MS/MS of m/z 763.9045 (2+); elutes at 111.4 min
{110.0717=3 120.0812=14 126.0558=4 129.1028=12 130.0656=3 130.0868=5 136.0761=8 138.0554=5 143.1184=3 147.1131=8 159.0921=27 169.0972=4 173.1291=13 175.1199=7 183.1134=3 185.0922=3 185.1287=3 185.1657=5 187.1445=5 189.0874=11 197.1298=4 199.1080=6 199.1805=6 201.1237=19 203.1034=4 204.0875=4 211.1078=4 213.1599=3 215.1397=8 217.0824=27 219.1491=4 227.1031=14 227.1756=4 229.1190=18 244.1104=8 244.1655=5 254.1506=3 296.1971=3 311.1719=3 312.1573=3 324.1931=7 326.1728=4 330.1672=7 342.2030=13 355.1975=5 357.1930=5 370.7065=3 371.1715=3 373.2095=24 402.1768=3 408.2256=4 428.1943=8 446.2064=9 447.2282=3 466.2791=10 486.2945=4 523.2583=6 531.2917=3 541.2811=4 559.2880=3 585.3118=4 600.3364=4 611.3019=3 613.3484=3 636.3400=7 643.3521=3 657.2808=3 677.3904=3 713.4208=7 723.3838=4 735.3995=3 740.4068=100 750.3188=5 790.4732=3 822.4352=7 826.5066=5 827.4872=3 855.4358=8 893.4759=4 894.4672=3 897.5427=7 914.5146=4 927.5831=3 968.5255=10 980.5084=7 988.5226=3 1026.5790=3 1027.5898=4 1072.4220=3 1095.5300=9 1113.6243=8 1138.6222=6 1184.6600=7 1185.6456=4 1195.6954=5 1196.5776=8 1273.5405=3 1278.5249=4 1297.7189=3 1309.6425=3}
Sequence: TTWGILDPPVGNTR (99%)
Molecular formula: C68H107N19O21
Error: +3.6 ppm
Explained intensity: 33%
Cleavages seen: 9 of 13
From protein: Serine/threonine-protein phosphatase 6 regulatory subunit 3 (Ppp6r3, Q922D4)
Residues: 331-344
Protein's organism: Mus musculus
Observed mass: 1525.794 Da
Order not shown by the fragments: P9-V10, G11-T13
Fragment annotation: {"159.0921": "imm. W", "175.1199": "y1", "185.0922": "b2-18", "203.1034": "b2", "254.1506": "internal-PVG", "326.1728": "internal-LDP", "342.2030": "internal-ILD", "357.1930": "internal-WGI", "370.7065": "y7^2", "371.1715": "b3-18", "428.1943": "b4-18", "446.2064": "b4", "447.2282": "y4", "531.2917": "a5", "541.2811": "b5-18", "559.2880": "b5", "643.3521": "y6", "723.3838": "y7-17", "740.4068": "y7", "855.4358": "y8", "968.5255": "y9", "1138.6222": "y11"}
Further peaks fit a co-eluting peptide: SELTDSASVLDNFK, charge 2, m/z 763.37; its peaks: y1 147.1131, b2 217.0824, b3 330.1672, y3 408.2256, y5 636.3400, y7 822.4352, y8 893.4759, y9 980.5084, y10 1095.5300, y11 1196.5776

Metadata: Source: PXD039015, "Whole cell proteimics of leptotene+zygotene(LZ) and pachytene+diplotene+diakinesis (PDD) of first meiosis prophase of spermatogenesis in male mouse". The sample was sourced from Mus musculus. Peptides were produced with trypsin as the protease. Instrument used: Q Exactive Plus. Fragmentation used: HCD.